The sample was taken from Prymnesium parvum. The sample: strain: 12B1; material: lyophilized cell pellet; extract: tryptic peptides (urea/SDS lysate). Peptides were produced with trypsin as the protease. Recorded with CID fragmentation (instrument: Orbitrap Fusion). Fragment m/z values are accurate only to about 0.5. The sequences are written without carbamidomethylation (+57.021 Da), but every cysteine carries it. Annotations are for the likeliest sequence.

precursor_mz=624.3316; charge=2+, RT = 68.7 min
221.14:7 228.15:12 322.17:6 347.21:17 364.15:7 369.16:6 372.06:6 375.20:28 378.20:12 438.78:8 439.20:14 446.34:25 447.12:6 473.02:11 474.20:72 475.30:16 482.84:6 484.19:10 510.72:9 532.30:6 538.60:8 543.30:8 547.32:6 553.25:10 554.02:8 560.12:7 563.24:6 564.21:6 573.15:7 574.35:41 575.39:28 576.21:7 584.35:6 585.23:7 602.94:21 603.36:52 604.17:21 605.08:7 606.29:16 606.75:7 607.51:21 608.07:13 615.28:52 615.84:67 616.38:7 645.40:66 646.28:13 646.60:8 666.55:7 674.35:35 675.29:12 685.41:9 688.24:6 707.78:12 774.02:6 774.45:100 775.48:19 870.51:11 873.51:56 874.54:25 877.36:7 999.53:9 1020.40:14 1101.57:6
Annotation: 378.20 -> y4 | 574.35 -> y6 +PV | 645.40 -> y7 +A | 774.45 -> y8 +E | 873.51 -> y9 +V | 1020.40 -> y10 +F | 510.72 -> y10(2+) | 228.15 -> b3 +GGL | 375.20 -> b4 +F | 474.20 -> b5 +V | 603.36 -> b6 +E | 674.35 -> b7 +A | 870.51 -> b9 +PV | 1101.57 -> b12 +SGS | 585.23 -> b6-H2O | 347.21 -> a4 | 446.34 -> a5 | 615.28 -> precursor-H2O(2+) | 475.30 -> b5 iso1 | 604.17 -> b6 iso1 | 646.28 -> y7 iso1 | 675.29 -> b7 iso1 | 775.48 -> y8 iso1 | 874.54 -> y9 iso1
Suggested sequence: GGLFVEAPVSGSK
Certainty: confident
Other contenders: n/a
Chemical formula: C56H90N14O18 | Calculated monoisotopic mass: 1246.6558 Da | Precursor error: -5.7 ppm | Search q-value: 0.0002 | Source protein: 3-hydroxyisobutyrate dehydrogenase (AB1Y20_000380, A0AB34K7S3) | Protein's organism: Prymnesium parvum | Measured neutral mass: 1246.649 Da